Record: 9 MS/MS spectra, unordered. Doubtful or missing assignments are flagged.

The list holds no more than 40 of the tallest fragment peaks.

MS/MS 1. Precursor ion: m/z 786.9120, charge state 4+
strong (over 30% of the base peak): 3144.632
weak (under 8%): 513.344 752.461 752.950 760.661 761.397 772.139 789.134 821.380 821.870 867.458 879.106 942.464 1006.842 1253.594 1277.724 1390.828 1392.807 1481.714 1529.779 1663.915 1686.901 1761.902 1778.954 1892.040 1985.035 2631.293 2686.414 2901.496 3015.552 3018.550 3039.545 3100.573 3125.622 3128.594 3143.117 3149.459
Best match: KDGSASGTTLLEALDC[Carbamidomethyl]ILPPTRPTDKPLR + a sodium ion in place of a proton (+21.982 Da) (site open), 0.40
Assigned peaks: y4 = 513.344 | y13^2+ = 752.461 | b16^2+ = 821.380 | b13 = 1253.594 | y11 = 1277.724 | y12 = 1390.828 | b15 = 1481.714 | y14 = 1663.915 | y15-17 = 1761.902 | y15 = 1778.954 | y16 = 1892.040 | y24 = 2686.414 | y27 = 2901.496 | precursor = 3144.632

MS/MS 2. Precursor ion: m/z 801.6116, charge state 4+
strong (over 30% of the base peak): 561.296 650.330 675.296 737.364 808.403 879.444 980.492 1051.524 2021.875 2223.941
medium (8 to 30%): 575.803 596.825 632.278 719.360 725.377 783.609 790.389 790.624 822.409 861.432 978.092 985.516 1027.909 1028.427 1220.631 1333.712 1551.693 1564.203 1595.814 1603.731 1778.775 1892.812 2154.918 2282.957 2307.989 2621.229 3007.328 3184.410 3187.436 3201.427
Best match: DIKEKLC[Carbamidomethyl]YVALDFENEM[Oxidation]ATAASSSSLEK and a calcium ion in place of two protons (+37.947 Da), position not fixed by the fragments, 0.40
Assigned peaks: y6 = 650.330 | y7-18 = 719.360 | y7 = 737.364 | y8-18 = 790.389 | y8 = 808.403 | y9-18 = 861.432 | y9 = 879.444 | y10 = 980.492 | y11 = 1051.524 | b10 = 1220.631 | b11 = 1333.712 | b13 = 1595.814 | b18 = 2223.941 | b19-17 = 2307.989

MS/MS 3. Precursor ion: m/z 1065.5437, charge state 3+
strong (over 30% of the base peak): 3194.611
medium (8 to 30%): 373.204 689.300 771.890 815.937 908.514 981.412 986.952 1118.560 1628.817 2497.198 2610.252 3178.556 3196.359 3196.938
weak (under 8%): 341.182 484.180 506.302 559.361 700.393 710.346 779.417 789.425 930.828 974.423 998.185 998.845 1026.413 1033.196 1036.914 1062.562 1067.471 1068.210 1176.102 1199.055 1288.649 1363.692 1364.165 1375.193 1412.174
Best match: TTGIVLDSGDGVTHNVP[Oxidation]IYE[Dehydrated]GYALPHAIMR, 0.35
Assigned peaks: b4 = 373.204 | b7 = 700.393 | y8 = 908.514 | y20^2+ = 1118.560 | y21^2+ = 1176.102 | y14 = 1628.817 | y24 = 2610.252 | precursor = 3194.611

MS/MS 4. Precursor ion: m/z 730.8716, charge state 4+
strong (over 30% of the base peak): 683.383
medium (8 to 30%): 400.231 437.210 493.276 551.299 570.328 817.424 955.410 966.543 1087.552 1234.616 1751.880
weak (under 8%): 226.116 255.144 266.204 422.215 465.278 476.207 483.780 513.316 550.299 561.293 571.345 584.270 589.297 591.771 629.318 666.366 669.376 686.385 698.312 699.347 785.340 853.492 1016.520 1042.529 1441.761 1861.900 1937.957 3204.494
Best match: GPAGPIGPP[Oxidation]GPAGQPGDKGEGGSP[Oxidation]GLP[Oxidation]GIAGPR, 0.35
Assigned peaks: b3 = 226.116 | y2-17 = 255.144 | y4 = 400.231 | y10^2+ = 483.780 | b6 = 493.276 | y5 = 513.316 | b7 = 550.299 | y6 = 570.328 | PGDKGE internal = 584.270 | y7-17 = 666.366 | y7 = 683.383 | b10 = 817.424 | y9 = 853.492 | y10 = 966.543 | b13 = 1042.529 | y20-17 = 1861.900

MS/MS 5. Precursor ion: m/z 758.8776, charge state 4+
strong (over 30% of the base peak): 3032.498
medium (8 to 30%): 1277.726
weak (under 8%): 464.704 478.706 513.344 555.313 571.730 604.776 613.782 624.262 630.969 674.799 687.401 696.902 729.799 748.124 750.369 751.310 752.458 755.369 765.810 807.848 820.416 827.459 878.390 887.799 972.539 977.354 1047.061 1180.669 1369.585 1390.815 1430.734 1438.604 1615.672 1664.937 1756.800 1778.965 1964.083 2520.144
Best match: DGSASGTTLLEALDC[Carbamidomethyl]ILPPTRPTDKPLR and a calcium ion in place of two protons (+37.947 Da), position not fixed by the fragments, 0.40
Assigned peaks: y4 = 513.344 | y14^3+ = 555.313 | y12-17^2+ = 687.401 | y13^2+ = 752.458 | y10 = 1180.669 | y11 = 1277.726 | b14 = 1369.585 | y12 = 1390.815 | y26^2+ = 1430.734 | y15 = 1778.965 | b24 = 2520.144 | precursor = 3032.498

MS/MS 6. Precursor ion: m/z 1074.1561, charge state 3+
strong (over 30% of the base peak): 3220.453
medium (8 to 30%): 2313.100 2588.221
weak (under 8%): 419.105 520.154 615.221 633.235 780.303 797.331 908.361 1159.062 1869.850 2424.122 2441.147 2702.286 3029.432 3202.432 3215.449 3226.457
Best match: C[Carbamidomethyl]PETLFQPSFIGM[Oxidation]ESAGIHETTYNSIM[Oxidation]K, 0.10; else C[Carbamidomethyl]P[Oxidation]ETLFQPSFIGM[Oxidation]ESAGIHETTYNSIMK, 0.05; else C[Carbamidomethyl]PETLFQP[Oxidation]SFIGM[Oxidation]ESAGIHETTYNSIMK, 0.05; else C[Carbamidomethyl]P[Oxidation]ETLFQPSFIGMESAGIHETTYNSIM[Oxidation]K, 0.05
Localization is not certain.
Assigned peaks for the first candidate: precursor = 3220.453

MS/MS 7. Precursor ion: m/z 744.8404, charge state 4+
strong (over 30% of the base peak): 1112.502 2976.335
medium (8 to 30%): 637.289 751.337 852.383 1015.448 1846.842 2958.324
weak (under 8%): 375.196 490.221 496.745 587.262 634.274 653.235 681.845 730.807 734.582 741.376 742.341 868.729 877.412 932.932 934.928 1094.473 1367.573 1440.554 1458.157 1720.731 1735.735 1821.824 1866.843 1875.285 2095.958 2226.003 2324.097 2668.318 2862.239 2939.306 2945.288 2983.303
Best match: LSLEGDHSTPPSAYGSVKPYTNFDAER with a potassium ion in place of a proton (+37.956 Da); the site is not settled, 0.40
Assigned peaks: y3 = 375.196 | y4 = 490.221 | y5 = 637.289 | y6 = 751.337 | y7 = 852.383 | b18^2+ = 932.932 | y8 = 1015.448 | y9-18 = 1094.473 | y9 = 1112.502 | b18-18 = 1846.842 | b21 = 2226.003 | y21 = 2324.097 | precursor = 2976.335

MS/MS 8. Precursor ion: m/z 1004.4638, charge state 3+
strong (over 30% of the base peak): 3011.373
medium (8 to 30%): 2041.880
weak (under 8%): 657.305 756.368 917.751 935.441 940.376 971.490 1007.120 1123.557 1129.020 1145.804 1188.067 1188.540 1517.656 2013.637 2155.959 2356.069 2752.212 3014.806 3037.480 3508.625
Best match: FLSN[Deamidated]GHVTIPGQQDKDMFQETMEAMR, 0.60
Assigned peaks: b6 = 657.305 | b7 = 756.368 | y24^3+ = 917.751 | b17^2+ = 935.441 | b20-17^2+ = 1129.020 | b21^2+ = 1188.067 | y17 = 2041.880 | precursor = 3011.373

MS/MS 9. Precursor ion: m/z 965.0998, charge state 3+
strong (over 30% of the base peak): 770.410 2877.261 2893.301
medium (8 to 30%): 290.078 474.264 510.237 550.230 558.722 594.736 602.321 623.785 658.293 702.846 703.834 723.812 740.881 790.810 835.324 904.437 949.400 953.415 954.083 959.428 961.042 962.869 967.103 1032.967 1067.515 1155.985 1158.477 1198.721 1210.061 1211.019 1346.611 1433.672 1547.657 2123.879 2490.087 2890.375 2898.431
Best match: GQC[Carbamidomethyl]EKC[Carbamidomethyl]QEILSVDC[Carbamidomethyl]STNNPAQAN[Deamidated]LR, 0.85
Mass error: -0.9 ppm
Bond coverage: 6 of 24
Source protein: Clusterin (Clu, Q06890)
Position in protein: 299-323
Taxon: Mus musculus
Assigned peaks: y4 = 474.264 | b9-17^2+ = 558.722 | y5 = 602.321 | b10^2+ = 623.785 | b11-18^2+ = 658.293 | y7 = 770.410 | precursor-17^3+ = 959.428 | y21^2+ = 1210.061 | y12 = 1346.611 | b13 = 1547.657 | b18 = 2123.879

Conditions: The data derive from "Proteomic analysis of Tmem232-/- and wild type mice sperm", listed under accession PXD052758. Sample species: Mus musculus. Peptides were produced with trypsin as the protease. These spectra were measured on timsTOF Pro. Fragments with a clear isotope pattern were recalculated as singly charged ions.